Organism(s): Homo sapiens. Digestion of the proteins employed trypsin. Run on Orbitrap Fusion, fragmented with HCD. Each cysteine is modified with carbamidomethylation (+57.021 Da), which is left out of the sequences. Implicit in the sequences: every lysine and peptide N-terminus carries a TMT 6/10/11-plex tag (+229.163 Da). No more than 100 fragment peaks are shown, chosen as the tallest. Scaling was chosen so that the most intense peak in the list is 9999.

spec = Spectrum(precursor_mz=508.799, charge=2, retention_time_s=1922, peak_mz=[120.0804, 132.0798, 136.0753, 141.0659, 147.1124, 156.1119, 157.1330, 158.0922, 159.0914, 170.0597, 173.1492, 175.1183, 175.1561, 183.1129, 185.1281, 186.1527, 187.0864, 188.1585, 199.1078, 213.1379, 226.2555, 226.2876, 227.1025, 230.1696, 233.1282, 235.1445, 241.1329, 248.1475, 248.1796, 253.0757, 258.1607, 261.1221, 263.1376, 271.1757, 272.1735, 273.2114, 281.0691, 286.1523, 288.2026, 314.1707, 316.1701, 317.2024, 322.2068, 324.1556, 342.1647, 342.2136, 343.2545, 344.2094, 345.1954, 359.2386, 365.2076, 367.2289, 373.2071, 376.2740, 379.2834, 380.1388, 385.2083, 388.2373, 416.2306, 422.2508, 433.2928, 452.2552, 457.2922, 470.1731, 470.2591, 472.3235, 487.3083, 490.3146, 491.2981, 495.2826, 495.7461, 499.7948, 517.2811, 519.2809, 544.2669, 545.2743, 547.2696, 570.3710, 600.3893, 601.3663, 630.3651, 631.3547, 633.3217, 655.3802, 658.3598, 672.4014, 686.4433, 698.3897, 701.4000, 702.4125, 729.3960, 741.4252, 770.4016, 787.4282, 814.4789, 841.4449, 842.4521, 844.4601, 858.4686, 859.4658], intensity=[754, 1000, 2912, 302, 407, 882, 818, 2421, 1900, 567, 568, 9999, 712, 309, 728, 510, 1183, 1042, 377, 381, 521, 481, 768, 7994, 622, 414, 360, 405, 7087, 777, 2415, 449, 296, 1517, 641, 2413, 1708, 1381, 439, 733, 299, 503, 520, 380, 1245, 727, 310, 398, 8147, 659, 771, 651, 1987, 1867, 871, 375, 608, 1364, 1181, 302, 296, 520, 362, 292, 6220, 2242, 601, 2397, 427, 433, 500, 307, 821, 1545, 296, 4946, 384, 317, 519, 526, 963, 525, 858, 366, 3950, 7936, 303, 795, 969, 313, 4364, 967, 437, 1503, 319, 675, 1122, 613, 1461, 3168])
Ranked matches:
1. N(deam)AEIALR | 0.99
Mods: deamidation on N1; Chemical formula: C41[13C]4H78N11[15N]O14; Intensity explained: 46%; Bonds covered: 6 of 6; Taxon: Homo sapiens; Precursor neutral mass: 1015.583 Da
Annotated peaks:
175.1183  y1
345.1954  b1
230.1696  whole tag
672.4014  y6
545.2743  b3
729.3960  b5
658.3598  b4
158.0922  y1-NH3
472.3235  y4
271.1757  y2-NH3
388.2373  a2
416.2306  b2
701.4000  a5
630.3651  a4
517.2811  a3
314.1707  internal AEI
342.2136  y3-NH3
359.2386  y3
385.2083  internal AEIA
601.3663  y5
317.2024  a1
288.2026  y2
655.3802  y6-NH3
499.7948  precursor-H2O++